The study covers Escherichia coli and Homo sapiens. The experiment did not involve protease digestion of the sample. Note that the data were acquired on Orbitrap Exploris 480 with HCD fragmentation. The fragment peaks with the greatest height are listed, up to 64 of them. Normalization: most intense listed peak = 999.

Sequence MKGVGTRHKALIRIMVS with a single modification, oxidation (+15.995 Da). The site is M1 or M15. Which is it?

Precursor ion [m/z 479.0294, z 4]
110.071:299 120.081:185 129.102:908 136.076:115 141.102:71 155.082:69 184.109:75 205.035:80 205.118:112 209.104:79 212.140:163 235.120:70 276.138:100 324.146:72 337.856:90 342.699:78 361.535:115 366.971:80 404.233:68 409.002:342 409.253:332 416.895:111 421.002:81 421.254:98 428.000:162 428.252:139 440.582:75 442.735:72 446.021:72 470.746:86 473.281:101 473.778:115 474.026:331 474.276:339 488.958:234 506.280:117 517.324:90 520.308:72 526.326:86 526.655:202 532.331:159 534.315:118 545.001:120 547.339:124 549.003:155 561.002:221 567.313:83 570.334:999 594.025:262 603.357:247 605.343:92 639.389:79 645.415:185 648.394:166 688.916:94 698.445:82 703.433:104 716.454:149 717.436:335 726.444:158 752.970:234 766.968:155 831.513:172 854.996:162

The assignment to M1 agrees with b13 3+ at 488.958, b14 3+ at 526.655 and y7 at 831.513, while the assignment to M15 does not. It is on M1, making the peptide M(+15.99)KGVGTRHKALIRIMVS.

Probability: 0.98
Matched peaks:
ion	m/z
y2	205.118
y5	605.343
y7	831.513
b2	276.138
b9 2+	506.280
b9 3+	337.856
b10 3+	361.535
b13 3+	488.958
b14 3+	526.655
b15 2+	854.996
b15 3+	570.334
b16 3+	603.357
b2-CH4SO	212.140
immonium H	110.071